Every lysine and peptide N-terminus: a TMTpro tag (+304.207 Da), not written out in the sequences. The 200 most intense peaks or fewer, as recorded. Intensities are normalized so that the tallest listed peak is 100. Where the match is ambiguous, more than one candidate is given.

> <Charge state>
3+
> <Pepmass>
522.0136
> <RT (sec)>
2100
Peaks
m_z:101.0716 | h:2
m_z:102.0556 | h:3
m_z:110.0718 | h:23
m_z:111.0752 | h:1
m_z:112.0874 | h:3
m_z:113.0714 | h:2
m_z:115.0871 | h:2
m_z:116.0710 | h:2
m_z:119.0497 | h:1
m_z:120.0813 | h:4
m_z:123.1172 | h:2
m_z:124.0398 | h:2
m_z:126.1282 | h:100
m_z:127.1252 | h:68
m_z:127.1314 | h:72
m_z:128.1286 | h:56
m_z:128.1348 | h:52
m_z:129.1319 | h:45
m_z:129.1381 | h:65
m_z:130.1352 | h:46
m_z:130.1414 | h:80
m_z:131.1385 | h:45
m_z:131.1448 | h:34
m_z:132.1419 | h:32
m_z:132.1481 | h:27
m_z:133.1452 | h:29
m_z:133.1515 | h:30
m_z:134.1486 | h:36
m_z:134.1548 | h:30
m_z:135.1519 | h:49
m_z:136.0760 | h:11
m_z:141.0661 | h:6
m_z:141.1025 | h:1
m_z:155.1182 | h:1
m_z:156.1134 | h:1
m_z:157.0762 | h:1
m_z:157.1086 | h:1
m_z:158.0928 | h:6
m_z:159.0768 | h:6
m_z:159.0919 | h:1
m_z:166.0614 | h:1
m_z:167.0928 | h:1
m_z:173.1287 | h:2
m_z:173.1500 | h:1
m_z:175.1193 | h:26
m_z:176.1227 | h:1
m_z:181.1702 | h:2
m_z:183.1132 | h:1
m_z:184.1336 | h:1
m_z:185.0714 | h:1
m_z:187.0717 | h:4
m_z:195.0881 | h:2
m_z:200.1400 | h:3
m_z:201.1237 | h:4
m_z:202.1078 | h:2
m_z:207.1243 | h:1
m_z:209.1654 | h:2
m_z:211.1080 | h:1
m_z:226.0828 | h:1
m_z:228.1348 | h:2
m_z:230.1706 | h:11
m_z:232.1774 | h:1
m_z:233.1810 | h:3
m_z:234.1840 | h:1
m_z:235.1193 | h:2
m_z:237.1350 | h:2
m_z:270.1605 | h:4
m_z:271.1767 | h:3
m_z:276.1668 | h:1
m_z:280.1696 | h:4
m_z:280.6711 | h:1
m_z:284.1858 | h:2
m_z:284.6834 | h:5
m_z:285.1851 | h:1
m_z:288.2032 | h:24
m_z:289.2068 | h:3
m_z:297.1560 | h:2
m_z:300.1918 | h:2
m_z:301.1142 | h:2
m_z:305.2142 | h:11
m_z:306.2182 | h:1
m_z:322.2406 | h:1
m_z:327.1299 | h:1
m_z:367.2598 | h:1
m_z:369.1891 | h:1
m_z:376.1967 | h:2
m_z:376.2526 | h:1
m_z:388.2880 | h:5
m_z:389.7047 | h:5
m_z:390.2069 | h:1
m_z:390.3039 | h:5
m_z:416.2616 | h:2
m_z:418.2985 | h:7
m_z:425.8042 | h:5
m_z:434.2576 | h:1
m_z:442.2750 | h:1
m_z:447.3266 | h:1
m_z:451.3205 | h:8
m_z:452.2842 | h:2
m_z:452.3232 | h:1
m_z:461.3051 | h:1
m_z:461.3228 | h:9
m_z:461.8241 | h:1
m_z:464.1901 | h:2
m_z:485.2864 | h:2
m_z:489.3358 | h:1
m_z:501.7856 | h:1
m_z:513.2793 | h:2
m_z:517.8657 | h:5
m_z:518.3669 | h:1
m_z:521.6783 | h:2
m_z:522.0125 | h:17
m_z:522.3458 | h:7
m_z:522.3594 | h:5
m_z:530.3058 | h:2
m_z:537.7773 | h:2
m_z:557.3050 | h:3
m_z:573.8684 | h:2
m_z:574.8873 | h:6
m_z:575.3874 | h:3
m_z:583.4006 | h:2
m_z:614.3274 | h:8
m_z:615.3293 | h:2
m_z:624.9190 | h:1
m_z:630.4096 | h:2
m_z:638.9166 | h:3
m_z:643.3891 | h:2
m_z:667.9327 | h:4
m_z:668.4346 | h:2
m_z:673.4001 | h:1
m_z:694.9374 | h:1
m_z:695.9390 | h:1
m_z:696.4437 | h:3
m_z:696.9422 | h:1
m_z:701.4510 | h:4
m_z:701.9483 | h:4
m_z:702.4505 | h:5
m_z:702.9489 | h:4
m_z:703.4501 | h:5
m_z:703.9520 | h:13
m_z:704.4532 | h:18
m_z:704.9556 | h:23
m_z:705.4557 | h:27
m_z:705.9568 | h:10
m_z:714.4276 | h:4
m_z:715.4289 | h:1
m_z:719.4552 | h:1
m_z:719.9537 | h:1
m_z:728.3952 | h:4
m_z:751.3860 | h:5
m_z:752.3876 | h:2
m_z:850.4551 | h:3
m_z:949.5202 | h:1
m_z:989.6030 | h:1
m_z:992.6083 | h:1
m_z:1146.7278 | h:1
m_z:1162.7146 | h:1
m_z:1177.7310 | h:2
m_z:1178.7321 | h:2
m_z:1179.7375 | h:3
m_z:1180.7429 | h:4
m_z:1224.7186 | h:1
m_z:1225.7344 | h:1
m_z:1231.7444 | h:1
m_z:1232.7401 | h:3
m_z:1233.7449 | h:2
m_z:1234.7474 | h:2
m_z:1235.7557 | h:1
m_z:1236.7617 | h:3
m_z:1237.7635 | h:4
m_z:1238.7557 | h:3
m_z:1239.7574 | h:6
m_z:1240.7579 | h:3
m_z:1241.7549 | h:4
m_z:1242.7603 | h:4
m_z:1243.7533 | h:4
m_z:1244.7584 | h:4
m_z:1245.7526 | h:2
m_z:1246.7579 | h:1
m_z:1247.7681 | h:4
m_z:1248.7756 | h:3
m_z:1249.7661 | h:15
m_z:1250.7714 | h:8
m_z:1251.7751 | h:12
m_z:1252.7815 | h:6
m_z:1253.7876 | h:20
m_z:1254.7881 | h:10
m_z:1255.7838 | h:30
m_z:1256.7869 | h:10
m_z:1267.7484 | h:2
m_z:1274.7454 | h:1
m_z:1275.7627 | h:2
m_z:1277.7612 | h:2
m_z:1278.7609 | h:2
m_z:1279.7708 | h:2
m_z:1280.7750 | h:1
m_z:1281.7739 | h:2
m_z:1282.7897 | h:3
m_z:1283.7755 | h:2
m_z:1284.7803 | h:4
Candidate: IKALNQIR - very high, 99%
Elemental formula: C58[13C]14H128N16[15N]4O17
Theoretical neutral mass: 1563.0117 Da
Precursor error: +4.6 ppm
Protein's organism: Mus musculus
Measured neutral mass: 1563.019 Da
Residues the ladder does not order: none
Marked peaks: 101.0716 [imm(Q)], 112.0874 [imm(R-NH3)], 126.1282 [tag reporter], 127.1252 [tag reporter], 127.1314 [tag reporter], 128.1286 [tag reporter], 128.1348 [tag reporter], 129.1319 [tag reporter], 129.1381 [tag reporter], 130.1352 [tag reporter], 130.1414 [tag reporter], 131.1385 [tag reporter], 131.1448 [tag reporter], 132.1419 [tag reporter], 132.1481 [tag reporter], 133.1452 [tag reporter], 133.1515 [tag reporter], 134.1486 [tag reporter], 134.1548 [tag reporter], 135.1519 [tag reporter], 157.1086 [y1-H2O], 158.0928 [y1-NH3], 175.1193 [y1], 176.1227 [y1 isotope], 271.1767 [y2-NH3], 288.2032 [y2], 289.2068 [y2 isotope], 305.2142 [tag ion], 306.2182 [tag ion isotope], 390.3039 [a1], 416.2616 [y3], 418.2985 [b1], 425.8042 [b2++], 461.3228 [b3++], 461.8241 [b3++ isotope], 513.2793 [y4-NH3], 517.8657 [b4++], 518.3669 [b4++ isotope], 522.0125 [parent+++], 522.3458 [parent+++ isotope], 530.3058 [y4], 573.8684 [y7++], 574.8873 [b5++], 575.3874 [b5++ isotope], 638.9166 [b6++], 643.3891 [y5], 714.4276 [y6], 715.4289 [y6 isotope], 1146.7278 [y7]

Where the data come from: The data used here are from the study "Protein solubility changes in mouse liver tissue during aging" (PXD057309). Biological source: Mus musculus. Digestion: trypsin. Which instrument and fragmentation? Orbitrap Exploris 480 and HCD.